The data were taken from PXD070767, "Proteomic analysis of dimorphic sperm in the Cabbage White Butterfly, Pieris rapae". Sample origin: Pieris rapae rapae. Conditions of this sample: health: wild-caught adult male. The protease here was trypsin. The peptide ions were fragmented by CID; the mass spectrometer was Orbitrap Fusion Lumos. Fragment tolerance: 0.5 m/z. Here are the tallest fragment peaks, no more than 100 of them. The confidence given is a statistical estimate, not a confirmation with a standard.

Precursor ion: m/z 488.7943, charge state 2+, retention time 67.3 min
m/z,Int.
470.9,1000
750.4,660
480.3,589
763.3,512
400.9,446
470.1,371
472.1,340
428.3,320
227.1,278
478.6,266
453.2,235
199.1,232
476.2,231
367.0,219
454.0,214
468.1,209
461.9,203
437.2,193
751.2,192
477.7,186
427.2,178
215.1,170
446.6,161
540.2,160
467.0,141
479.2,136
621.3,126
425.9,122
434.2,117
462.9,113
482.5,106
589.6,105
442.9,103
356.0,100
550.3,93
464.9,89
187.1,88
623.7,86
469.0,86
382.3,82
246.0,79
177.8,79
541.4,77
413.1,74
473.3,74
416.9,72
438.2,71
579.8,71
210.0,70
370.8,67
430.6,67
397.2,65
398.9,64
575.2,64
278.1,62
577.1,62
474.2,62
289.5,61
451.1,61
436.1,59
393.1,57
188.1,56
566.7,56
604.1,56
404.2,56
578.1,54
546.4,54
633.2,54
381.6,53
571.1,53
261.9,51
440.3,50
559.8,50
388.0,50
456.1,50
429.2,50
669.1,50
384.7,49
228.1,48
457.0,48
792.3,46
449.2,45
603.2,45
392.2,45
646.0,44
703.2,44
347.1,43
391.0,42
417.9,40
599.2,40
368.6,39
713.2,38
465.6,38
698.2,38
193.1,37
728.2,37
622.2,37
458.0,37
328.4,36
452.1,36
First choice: LLEAIYVR
Estimated confidence: high, 95%
Lower-ranked matches: none
Formula: C46H77N11O12
Precursor error: -1.3 ppm
Intensity explained: 18%
Cleavages seen: 4 of 7
From protein: AAA+ ATPase domain-containing protein (PMACD_LOCUS3032, A0A821NVF4)
Residues: 2503-2510
Observed mass: 975.574 Da
Peak annotations: 750.4 [y6], 227.1 [b2], 199.1 [a2], 437.2 [y3], 751.2 [y6 M+1], 427.2 [b4], 540.2 [b5], 621.3 [y5], 550.3 [y4], 541.4 [b5 M+1], 438.2 [y3 M+1], 622.2 [y5 M+1]